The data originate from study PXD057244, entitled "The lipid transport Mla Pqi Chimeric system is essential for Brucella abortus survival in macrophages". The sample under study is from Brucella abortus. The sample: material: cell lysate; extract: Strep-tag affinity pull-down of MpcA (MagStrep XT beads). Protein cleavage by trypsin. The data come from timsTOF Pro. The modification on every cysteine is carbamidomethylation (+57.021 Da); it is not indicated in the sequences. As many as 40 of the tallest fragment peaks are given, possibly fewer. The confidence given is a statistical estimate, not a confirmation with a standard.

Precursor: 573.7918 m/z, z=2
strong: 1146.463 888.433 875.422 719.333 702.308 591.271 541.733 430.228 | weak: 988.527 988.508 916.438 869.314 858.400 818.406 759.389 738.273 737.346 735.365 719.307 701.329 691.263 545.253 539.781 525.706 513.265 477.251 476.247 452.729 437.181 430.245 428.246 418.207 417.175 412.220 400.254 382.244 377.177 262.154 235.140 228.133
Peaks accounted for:
262.154  y(2)
377.177  y(3)
476.247  y(4)
591.271  y(5)
719.333  y(6)
818.406  y(7)
875.422  y(8)
988.508  y(9)
428.246  b(5)
701.329  y(6)-H2O
702.308  y(6)-NH3
858.400  y(8)-NH3
400.254  a(5)
228.133  int. VQ
Suggested sequence: ASLGVQDVDSR, 0.99
Molecular formula: C46H79N15O19 | Error: +1.2 ppm | Share of listed intensity explained: 50% | Species: Brucella abortus